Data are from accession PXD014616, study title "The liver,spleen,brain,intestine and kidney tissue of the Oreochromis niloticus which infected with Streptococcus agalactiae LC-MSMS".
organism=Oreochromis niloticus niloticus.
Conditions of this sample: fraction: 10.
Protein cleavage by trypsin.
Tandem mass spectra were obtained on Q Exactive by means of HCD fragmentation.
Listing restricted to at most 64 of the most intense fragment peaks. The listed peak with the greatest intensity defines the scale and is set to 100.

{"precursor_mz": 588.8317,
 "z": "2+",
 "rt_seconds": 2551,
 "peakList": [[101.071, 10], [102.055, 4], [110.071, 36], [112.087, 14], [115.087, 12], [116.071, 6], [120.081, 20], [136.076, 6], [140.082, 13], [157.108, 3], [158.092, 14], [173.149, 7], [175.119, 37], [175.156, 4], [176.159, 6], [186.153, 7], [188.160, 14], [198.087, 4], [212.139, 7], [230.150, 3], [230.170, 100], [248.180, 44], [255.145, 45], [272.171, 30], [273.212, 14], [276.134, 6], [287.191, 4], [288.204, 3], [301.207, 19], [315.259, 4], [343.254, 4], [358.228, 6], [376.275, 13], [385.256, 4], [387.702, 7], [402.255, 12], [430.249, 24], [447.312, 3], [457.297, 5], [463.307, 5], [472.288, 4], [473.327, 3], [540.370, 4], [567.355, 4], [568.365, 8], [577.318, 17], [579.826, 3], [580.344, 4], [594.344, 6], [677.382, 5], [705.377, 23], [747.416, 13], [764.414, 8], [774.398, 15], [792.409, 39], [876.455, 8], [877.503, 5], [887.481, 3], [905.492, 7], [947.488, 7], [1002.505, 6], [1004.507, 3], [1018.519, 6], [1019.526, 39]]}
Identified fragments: y1 175.119, y2 272.171, y3 385.256, y4 472.288, y6 747.416, y7 876.455, b1 301.207, b2 430.249, b3 577.318, b4 705.377, b5 792.409, b6 905.492, y1-H2O 157.108, y1-NH3 158.092, y2-NH3 255.145, b5-H2O 774.398, b6-H2O 887.481, a1 273.212, a2 402.255, a4 677.382, a5 764.414, a6 877.503, precursor-H2O++ 579.826, int FQ 276.134, imm(Q) 101.071, imm(E) 102.055, imm(R-NH3) 112.087, imm(F) 120.081, cleaved tag 230.170
Leading candidate: (tmt)-AEFQSIPR
Confidence: 99%
PTMs: a TMT 6/10/11-plex tag on the N-terminus; Chemical formula: C50[13C]4H86N13[15N]O15; Calculated mass: 1175.6502 Da; Share of listed intensity explained: 62%; Bond coverage: 7 of 7; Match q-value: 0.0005; Precursor neutral mass: 1175.649 Da; Residues whose order the peaks leave open: none